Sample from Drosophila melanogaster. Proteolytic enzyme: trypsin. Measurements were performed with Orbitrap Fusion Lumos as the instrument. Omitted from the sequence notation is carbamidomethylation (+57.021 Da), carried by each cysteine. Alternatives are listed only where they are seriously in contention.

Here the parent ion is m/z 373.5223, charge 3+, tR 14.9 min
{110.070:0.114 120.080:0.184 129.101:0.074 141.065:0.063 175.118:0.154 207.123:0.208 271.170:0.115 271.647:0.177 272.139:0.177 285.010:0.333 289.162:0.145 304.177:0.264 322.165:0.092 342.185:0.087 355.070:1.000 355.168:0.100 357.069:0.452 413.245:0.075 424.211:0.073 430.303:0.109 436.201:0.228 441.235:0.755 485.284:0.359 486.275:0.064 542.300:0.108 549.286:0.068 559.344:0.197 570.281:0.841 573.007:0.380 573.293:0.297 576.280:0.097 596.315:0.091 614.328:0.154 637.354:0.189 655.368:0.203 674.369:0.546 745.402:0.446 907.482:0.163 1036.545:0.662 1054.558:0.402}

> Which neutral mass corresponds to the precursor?
It is 1117.545 Da, since (m/z − 1.00728) × 3 gives that value.

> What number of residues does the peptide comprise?
Its length is 8 residues.

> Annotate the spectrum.
175.118	y1
289.162	y2
436.201	y3
549.286	y4
304.177	b2
441.235	b3
570.281	b4
342.185	b5²⁺
272.139	y2-NH3
485.284	y4-CH4SO
614.328	y5-CH4SO
907.482	y7-CH4SO
424.211	b3-NH3
413.245	a3
110.070	imm(H)
120.080	imm(F)

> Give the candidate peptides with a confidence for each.
FRHELM[+15.9949]NR (99%)

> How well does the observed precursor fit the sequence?
The m/z calculates to 373.5223, so the error is 0.0 ppm.

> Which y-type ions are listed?
y1, y2, y3 and y4.

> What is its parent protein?
RE23625p (HspB8, Q8IQW5), residues 44 to 51 (shared; other genes: 1).